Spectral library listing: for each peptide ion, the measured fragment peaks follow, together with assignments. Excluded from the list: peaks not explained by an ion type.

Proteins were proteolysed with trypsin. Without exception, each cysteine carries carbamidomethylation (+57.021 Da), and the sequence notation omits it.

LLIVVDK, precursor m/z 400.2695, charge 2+
199.184,0.941 a2
213.158,0.370 internal IV
227.178,0.655 b2
245.116,0.176 y2-NH3
262.141,1.000 y2
326.244,0.112 internal LIV
361.209,0.571 y3
460.277,0.426 y4
573.357,0.535 y5
686.442,0.280 y6
Assignment confidence: 98%